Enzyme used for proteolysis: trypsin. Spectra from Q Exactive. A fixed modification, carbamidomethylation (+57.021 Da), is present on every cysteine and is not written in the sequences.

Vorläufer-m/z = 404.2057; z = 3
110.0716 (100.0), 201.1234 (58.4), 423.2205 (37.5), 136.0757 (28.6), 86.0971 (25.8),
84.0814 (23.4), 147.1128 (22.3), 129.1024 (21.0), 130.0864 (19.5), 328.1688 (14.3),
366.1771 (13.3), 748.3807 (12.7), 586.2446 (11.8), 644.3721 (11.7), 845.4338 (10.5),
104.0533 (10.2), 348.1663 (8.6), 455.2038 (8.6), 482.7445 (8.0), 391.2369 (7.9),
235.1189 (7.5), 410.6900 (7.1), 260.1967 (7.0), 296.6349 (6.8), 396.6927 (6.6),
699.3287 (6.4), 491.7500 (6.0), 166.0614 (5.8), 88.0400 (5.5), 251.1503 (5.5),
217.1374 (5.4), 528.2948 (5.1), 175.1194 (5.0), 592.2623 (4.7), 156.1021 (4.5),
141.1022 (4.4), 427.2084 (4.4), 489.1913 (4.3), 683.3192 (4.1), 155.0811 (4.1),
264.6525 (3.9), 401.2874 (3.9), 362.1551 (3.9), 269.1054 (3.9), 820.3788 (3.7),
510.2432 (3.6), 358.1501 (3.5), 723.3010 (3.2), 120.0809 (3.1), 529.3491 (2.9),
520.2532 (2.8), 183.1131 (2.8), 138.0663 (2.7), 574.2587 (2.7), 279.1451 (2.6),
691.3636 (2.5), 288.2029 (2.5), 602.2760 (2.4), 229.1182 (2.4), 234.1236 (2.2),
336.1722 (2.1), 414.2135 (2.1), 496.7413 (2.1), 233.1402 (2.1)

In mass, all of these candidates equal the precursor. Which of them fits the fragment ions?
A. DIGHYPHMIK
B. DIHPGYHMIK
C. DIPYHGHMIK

B
Counting the matched b and y ions gives 10 for A, 16 for B and 10 for C.

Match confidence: 99%
Identified fragments:
immonium H: 110.0716
a2: 201.1234
y7²⁺: 423.2205
immonium Y: 136.0757
immonium L/I: 86.0971
immonium K-NH3: 84.0814
y1: 147.1128
y1-H2O: 129.1024
y1-NH3: 130.0864
y8³⁺: 328.1688
b3: 366.1771
y6: 748.3807
internal PGYHM: 586.2446
y7: 845.4338
immonium M: 104.0533
b3-H2O: 348.1663
internal HPGY: 455.2038
y3: 391.2369
internal HP: 235.1189
b7²⁺: 410.6900
y2: 260.1967
internal PGYHMI: 699.3287
y8²⁺: 491.7500
a1: 88.0400
internal IH: 251.1503
y4: 528.2948
internal GYHM: 489.1913
b6: 683.3192
internal PG: 155.0811
y4²⁺: 264.6525
internal HM: 269.1054
b7: 820.3788
internal GYH: 358.1501
b5: 520.2532
y5: 691.3636
b2: 229.1182